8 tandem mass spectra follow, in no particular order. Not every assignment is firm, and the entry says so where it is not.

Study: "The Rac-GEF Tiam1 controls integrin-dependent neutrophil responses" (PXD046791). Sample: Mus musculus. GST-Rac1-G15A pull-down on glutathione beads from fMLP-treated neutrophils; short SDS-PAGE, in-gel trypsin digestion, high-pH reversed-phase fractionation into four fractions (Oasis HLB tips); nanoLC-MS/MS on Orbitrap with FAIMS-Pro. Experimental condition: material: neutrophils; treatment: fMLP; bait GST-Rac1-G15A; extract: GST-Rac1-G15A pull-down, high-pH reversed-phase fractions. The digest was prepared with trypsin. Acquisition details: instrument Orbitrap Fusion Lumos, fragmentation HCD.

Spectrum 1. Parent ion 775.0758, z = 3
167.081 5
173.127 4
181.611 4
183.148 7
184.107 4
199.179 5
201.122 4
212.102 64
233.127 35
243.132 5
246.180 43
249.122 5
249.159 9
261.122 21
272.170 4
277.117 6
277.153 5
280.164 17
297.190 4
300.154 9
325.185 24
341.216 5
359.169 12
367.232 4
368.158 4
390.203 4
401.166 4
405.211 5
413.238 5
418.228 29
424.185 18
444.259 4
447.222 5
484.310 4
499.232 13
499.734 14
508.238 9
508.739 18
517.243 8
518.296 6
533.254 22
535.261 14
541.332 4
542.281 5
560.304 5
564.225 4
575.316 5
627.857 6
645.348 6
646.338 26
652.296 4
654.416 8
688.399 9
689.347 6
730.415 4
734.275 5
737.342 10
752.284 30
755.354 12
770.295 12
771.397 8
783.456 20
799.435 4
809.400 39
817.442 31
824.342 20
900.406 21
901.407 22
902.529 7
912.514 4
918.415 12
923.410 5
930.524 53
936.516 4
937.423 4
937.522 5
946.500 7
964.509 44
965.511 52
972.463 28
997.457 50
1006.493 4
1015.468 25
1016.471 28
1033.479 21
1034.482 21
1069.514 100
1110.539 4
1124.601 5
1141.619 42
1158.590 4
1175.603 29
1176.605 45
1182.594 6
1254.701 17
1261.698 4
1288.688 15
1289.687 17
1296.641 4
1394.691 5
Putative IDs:
1. KFELGLELPNLPYYIDGDVK (prob. 75%)
2. anything else (prob. 25%)
Observed mass: 2322.206 Da
Fragment ions:
- y2, 246.18
- y4, 418.23
- y5, 533.25
- y6, 646.34
- y7, 809.40
- y8, 972.46
- y9, 1069.51
- y9++, 535.26
- y10, 1182.59
- y11, 1296.64
- b3, 405.21
- b4, 518.30
- b5, 575.32
- b6, 688.40
- b7, 817.44
- b8, 930.52
- b10, 1141.62
- b11, 1254.70
- b11++, 627.86
- b7-H2O, 799.44
- b8-H2O, 912.51
- b10-NH3, 1124.60
- a8, 902.53
- int. ELG, 300.15
- int. LPN, 325.19
- int. FEL, 390.20
- int. IDGD, 401.17
- int. ELGL, 413.24
- int. PYY, 424.19
- int. FELG, 447.22
- int. PYYID, 652.30

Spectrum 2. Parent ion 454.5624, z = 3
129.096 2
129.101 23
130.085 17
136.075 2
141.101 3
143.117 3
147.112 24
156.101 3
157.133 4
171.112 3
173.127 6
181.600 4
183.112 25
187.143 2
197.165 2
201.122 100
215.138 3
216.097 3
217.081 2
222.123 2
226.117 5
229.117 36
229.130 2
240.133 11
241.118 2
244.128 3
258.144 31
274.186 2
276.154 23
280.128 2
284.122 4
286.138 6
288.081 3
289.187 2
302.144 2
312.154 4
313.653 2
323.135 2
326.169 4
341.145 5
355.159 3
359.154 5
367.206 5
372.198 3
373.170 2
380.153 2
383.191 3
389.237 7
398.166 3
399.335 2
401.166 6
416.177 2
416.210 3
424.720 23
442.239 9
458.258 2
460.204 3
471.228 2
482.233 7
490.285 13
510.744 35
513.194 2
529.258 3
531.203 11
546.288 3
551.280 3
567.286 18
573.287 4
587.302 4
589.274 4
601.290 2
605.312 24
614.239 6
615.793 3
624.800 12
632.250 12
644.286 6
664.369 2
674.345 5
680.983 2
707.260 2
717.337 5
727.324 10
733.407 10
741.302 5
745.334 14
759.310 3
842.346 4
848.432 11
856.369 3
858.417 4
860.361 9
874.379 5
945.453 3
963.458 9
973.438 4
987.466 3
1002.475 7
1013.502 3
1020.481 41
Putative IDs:
1. LDLGDDKDTIEK (prob. 75%)
2. anything else (prob. 25%)
Observed mass: 1360.665 Da
Fragment ions:
- y1, 147.11
- y2, 276.15
- y3, 389.24
- y4, 490.29
- y5, 605.31
- y6, 733.41
- y6++, 367.21
- y7, 848.43
- y7++, 424.72
- y8, 963.46
- y8++, 482.23
- y9, 1020.48
- y9++, 510.74
- y10++, 567.29
- y11++, 624.80
- b2, 229.12
- b9, 973.44
- y1-H2O, 129.10
- y1-NH3, 130.09
- y2-H2O, 258.14
- y5-H2O, 587.30
- y7-NH3++, 416.21
- y8-H2O, 945.45
- y9-H2O, 1002.48
- y11-H2O++, 615.79
- a2, 201.12
- int. LG-CO, 143.12
- int. LG, 171.11
- int. TI-CO, 187.14
- int. TI, 215.14
- int. DT, 217.08
- int. DK, 244.13
- int. DLG, 286.14
- int. GDD, 288.08
- int. DDK, 359.15
- int. DLGD, 401.17
- int. GDDK, 416.18
- int. KDTI, 458.26
- int. DKDT, 460.20

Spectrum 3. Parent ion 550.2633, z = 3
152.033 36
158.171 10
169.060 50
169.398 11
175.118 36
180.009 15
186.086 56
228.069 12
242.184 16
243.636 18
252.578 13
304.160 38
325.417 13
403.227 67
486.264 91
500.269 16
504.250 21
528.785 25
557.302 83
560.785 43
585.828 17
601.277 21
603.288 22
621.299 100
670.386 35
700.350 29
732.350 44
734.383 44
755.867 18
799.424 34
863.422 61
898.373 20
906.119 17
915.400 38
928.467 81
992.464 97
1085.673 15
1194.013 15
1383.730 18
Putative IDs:
1. GQDDLKEQ[+0.9840]LAM[+15.9949]VER (prob. 99%)
PTMs: deamidation on Q8 and oxidation on M11; Calculated monoisotopic mass: 1647.7774 Da; Explained intensity: 81%; Protein match: Myosin-4 (Myh4, Q5SX39); Location: 1667-1680; Observed mass: 1647.768 Da
Fragment ions:
- y1, 175.12
- y2, 304.16
- y3, 403.23
- y5, 621.30
- y6, 734.38
- y7, 863.42
- y8, 992.46
- y9++, 560.79
- y12++, 732.35
- b2, 186.09
- b8, 915.40
- y4-CH4SO, 486.26
- y5-CH4SO, 557.30
- y5-H2O, 603.29
- y6-CH4SO, 670.39
- y7-CH4SO, 799.42
- y8-CH4SO, 928.47
- y9-CH4SO++, 528.79
- y12-CH4SO++, 700.35
- b2-NH3, 169.06
- b8-NH3, 898.37
- int. LK, 242.18
- int. LKEQ[+0.9840], 500.27

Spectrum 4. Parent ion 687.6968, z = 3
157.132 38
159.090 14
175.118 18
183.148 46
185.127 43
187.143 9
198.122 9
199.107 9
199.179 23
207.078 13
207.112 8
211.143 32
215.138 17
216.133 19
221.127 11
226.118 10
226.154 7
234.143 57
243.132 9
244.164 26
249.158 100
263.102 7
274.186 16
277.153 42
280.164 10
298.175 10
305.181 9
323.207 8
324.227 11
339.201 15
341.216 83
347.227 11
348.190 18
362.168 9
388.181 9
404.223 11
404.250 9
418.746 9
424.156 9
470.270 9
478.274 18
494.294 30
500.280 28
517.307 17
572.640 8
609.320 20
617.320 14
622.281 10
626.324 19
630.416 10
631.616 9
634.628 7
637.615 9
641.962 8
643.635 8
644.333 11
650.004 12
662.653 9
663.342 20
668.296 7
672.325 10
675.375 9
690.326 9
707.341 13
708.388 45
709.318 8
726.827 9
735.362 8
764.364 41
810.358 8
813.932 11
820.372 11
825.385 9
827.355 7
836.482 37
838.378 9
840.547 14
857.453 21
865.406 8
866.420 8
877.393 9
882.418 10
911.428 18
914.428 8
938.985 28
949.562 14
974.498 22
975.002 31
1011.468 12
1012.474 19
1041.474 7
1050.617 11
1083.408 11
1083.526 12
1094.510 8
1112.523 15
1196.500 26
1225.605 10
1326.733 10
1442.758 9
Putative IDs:
1. IAYSK[+57.0215]DFETLKVDFLSK (prob. 70%)
2. anything else (prob. 30%)
Observed mass: 2060.069 Da
Fragment ions:
- y2, 234.14
- y3, 347.23
- y4, 494.29
- y5, 609.32
- y6, 708.39
- y7, 836.48
- y7++, 418.75
- y8, 949.56
- y9, 1050.62
- y11, 1326.73
- y13++, 813.93
- y14++, 857.45
- y15++, 938.99
- y15+++, 626.32
- y16++, 974.50
- y16+++, 650.00
- b2, 185.13
- b3, 348.19
- b6, 735.36
- b8, 1011.47
- b9, 1112.52
- b10, 1225.61
- y2-H2O, 216.13
- b7-NH3, 865.41
- b9-H2O, 1094.51
- a2, 157.13
- int. VDF, 362.17
- int. SK[+57.0215]D, 388.18
- y16++ 13C, 975.00

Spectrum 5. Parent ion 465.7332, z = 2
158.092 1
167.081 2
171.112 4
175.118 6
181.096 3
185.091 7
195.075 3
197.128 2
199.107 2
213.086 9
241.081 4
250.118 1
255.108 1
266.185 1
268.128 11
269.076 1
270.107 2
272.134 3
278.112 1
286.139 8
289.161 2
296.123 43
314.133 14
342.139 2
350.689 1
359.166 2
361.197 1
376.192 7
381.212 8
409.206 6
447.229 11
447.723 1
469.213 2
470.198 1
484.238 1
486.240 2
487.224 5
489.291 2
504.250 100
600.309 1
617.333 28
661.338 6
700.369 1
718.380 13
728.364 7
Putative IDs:
1. [+27.9949]-SPTLGASNR (prob. 85%)
2. anything else (prob. 15%)
PTMs: formylation on the N-terminus; Calculated monoisotopic mass: 929.4567 Da; Explained intensity: 83%; Protein match: Myeloperoxidase (Mpo, P11247); Location: 159-167; Observed mass: 929.452 Da
Fragment ions:
- y1, 175.12
- y2, 289.16
- y3, 376.19
- y4, 447.23
- y5, 504.25
- y6, 617.33
- y7, 718.38
- b2, 213.09
- b3, 314.13
- b5, 484.24
- y1-NH3, 158.09
- y2-NH3, 272.13
- y3-NH3, 359.17
- y5-H2O, 486.24
- y5-NH3, 487.22
- y6-NH3, 600.31
- y7-H2O, 700.37
- y7-H2O++, 350.69
- b2-H2O, 195.08
- b3-H2O, 296.12
- b4-H2O, 409.21
- a2, 185.09
- a3, 286.14
- int. LG, 171.11
- int. PT-H2O, 181.10
- int. PT, 199.11

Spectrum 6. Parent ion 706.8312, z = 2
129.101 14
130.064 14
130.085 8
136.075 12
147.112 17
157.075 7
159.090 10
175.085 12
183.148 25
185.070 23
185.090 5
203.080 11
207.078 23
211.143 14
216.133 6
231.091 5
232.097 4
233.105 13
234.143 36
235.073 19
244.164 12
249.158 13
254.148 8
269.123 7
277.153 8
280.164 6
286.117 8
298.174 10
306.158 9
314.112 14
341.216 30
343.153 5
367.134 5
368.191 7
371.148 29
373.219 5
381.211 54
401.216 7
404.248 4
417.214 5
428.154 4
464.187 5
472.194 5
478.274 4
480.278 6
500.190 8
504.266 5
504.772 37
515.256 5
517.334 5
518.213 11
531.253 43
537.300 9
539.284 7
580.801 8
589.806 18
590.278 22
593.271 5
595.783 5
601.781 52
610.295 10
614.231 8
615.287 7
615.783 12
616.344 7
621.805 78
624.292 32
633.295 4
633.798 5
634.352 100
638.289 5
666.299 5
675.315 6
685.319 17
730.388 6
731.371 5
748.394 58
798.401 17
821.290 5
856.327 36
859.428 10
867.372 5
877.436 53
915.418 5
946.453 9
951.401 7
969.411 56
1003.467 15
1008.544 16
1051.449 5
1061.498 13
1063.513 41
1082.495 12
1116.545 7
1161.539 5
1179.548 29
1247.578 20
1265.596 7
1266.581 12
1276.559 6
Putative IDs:
1. FW[+15.9949]WENPGVFSK (prob. 75%)
2. anything else (prob. 25%)
Observed mass: 1411.648 Da
Fragment ions:
- y1, 147.11
- y2, 234.14
- y3, 381.21
- y4, 480.28
- y5, 537.30
- y6, 634.35
- y7, 748.39
- y8, 877.44
- y9, 1063.51
- y10, 1265.60
- y10++, 633.30
- y1-H2O, 129.10
- y1-NH3, 130.09
- y2-H2O, 216.13
- y6-H2O, 616.34
- y7-H2O, 730.39
- y7-NH3, 731.37
- y8-H2O, 859.43
- y10-H2O, 1247.58
- y10-H2O++, 624.29
- b3-H2O, 518.21
- int. PGV, 254.15
- int. NPG, 269.12
- int. NPGV, 368.19
- int. PGVF, 401.22
- W immonium, 159.09
- y10++ 13C, 633.80

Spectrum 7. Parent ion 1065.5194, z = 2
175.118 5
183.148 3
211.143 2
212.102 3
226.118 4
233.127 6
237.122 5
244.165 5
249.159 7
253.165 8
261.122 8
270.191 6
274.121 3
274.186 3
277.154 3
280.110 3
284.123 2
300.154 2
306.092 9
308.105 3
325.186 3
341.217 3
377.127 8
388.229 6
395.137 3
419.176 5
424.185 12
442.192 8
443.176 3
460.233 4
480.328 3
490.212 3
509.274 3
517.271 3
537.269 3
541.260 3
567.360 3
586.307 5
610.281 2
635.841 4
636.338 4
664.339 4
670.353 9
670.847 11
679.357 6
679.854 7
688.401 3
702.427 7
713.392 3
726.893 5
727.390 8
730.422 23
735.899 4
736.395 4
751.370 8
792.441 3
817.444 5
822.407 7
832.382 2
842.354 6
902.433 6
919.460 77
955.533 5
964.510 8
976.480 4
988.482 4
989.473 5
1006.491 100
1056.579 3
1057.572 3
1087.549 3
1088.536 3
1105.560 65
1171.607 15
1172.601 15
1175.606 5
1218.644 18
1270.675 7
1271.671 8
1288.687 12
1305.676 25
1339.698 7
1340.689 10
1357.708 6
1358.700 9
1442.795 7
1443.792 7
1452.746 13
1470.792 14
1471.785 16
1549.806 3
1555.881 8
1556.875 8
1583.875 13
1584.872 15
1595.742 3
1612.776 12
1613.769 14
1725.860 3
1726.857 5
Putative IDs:
1. KFELGLEFPNLPYYIDGD (prob. 90%)
PTMs: none; Calculated monoisotopic mass: 2129.0357 Da; Explained intensity: 9%; Protein match: Glutathione S-transferase class-mu 26 kDa isozyme (P08515); Location: 45-62; Observed mass: 2129.024 Da
Fragment ions:
- y3, 306.09
- y4, 419.18
- y7, 842.35
- b6, 688.40
- b7, 817.44
- b8, 964.51
- b10, 1175.61
- b11, 1288.69
- b11-H2O, 1270.68
- b11-NH3, 1271.67
- b11-H2O++, 635.84
- b11-NH3++, 636.34

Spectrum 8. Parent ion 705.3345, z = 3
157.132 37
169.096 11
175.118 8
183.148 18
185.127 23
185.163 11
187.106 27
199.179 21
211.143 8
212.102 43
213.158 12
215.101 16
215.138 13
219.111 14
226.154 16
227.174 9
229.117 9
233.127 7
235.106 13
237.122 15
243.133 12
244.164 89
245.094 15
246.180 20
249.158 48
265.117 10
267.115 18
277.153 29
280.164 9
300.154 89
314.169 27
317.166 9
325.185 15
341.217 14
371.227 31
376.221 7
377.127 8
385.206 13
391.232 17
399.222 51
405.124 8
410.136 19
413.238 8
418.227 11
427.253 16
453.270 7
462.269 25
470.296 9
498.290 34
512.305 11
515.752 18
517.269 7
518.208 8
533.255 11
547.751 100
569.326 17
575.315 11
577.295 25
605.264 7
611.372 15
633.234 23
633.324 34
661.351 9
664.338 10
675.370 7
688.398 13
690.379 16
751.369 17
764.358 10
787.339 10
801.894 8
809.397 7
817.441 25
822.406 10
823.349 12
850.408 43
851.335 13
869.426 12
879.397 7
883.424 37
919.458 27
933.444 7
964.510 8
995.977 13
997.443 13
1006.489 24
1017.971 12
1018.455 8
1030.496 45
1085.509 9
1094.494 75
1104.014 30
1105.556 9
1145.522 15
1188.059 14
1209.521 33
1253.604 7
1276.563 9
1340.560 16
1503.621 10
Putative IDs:
1. ALDVVLYMDPM[+15.9949]C[+57.0215]LDAFPK (prob. 98%)
PTMs: oxidation on M11 and carbamidomethylation on C12; Calculated monoisotopic mass: 2112.9934 Da; Explained intensity: 50%; Protein match: Glutathione S-transferase class-mu 26 kDa isozyme (P08515); Location: 158-175; Observed mass: 2112.982 Da
Fragment ions:
- y2, 244.16
- y3, 391.23
- y4, 462.27
- y5, 577.30
- y6, 690.38
- y7, 850.41
- y8, 997.44
- y9, 1094.49
- y9++, 547.75
- y10, 1209.52
- y10++, 605.26
- y11, 1340.56
- y12, 1503.62
- b2, 185.13
- b3, 300.15
- b4, 399.22
- b5, 498.29
- b6, 611.37
- y2-H2O, 226.15
- y8-CH4SO, 933.44
- y9-CH4SO, 1030.50
- y9-CH4SO++, 515.75
- y10-CH4SO, 1145.52
- y11-CH4SO, 1276.56
- a2, 157.13
- a4, 371.23
- a5, 470.30
- int. DVV, 314.17
- int. VLY, 376.22
- int. PM[+15.9949]C[+57.0215], 405.12
- int. YMD, 410.14
- int. LDVV, 427.25
- int. PM[+15.9949]C[+57.0215]L, 518.21
- int. PM[+15.9949]C[+57.0215]LD, 633.23